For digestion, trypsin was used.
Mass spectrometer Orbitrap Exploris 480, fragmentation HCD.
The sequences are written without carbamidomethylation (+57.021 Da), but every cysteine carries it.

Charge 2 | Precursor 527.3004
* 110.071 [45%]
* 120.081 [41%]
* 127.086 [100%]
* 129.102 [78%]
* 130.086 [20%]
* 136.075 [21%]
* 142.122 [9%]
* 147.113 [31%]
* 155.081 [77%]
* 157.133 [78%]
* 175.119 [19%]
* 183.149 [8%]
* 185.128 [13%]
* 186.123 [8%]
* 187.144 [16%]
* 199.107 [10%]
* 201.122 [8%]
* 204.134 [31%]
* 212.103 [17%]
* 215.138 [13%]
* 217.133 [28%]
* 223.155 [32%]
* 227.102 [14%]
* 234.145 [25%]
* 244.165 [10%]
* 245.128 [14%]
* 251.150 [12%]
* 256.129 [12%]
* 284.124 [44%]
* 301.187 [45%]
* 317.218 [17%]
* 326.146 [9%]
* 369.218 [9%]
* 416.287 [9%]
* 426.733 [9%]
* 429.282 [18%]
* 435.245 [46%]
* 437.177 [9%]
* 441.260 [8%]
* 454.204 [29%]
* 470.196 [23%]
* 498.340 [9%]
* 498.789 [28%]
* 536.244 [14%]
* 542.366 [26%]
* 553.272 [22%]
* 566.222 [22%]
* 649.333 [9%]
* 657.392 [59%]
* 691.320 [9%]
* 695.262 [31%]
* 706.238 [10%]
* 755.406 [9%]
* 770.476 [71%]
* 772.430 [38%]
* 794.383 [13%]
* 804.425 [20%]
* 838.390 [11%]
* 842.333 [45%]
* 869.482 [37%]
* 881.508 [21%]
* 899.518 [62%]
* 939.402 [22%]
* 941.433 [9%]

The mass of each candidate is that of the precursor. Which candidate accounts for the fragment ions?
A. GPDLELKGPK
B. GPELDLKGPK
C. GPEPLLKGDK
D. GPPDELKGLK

B, that is, GPELDLKGPK. The b and y ions that match come to 8 for A, 11 for B, 6 for C and 5 for D.

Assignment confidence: high, 99%
Fragment annotation: 127.086 = a2, 129.102 = y1-18, 130.086 = y1-17, 147.113 = y1, 155.081 = b2, 244.165 = y2, 256.129 = a3, 284.124 = b3, 301.187 = y3, 429.282 = y4, 441.260 = y8-18(2+), 498.789 = y9(2+), 542.366 = y5, 657.392 = y6, 770.476 = y7, 881.508 = y8-18, 899.518 = y8